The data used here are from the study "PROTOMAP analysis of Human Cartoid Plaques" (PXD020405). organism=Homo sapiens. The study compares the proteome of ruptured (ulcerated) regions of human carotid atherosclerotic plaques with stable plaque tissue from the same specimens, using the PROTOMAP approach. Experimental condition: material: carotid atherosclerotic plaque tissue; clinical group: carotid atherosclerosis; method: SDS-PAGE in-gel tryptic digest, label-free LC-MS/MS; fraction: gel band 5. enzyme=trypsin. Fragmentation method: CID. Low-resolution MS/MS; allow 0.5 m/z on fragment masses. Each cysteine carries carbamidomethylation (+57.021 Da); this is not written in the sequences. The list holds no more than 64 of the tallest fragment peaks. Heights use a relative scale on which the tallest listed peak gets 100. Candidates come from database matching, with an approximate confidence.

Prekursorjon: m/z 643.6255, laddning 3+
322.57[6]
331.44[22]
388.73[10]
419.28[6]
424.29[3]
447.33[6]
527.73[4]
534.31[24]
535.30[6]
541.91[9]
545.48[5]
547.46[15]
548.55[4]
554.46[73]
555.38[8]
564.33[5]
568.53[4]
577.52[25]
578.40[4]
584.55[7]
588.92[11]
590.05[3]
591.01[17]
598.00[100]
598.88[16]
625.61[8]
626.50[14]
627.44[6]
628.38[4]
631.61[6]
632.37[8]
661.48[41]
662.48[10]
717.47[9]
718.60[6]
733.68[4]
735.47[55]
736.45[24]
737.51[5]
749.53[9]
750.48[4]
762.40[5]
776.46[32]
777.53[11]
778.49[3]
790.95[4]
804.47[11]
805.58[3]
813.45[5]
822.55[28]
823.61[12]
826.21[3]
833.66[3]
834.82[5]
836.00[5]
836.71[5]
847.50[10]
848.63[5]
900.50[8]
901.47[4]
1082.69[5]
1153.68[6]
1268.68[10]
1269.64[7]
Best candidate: FLCTGGVSPYADPNTCR[Methyl] 40%
Measured neutral mass: 1927.855 Da
Annotated peaks:
m/z 331.44: y5 2+
m/z 388.73: y6 2+
m/z 424.29: y7 2+
m/z 541.91: b10 2+
m/z 554.46: y9 2+
m/z 564.33: y4
m/z 568.53: b11-H2O 2+
m/z 577.52: b11 2+
m/z 588.92: y10-H2O 2+
m/z 598.00: y10 2+
m/z 661.48: y5
m/z 662.48: y5 iso1
m/z 717.47: b7-H2O
m/z 735.47: b7
m/z 736.45: b7 iso1
m/z 776.46: y6
m/z 777.53: y6 iso1
m/z 790.95: b15 2+
m/z 804.47: b8-H2O
m/z 805.58: b8-H2O iso1
m/z 822.55: b8
m/z 823.61: b8 iso1
m/z 847.50: y7
m/z 848.63: y7 iso1
m/z 1082.69: b10
m/z 1153.68: b11
m/z 1268.68: b12
m/z 1269.64: b12 iso1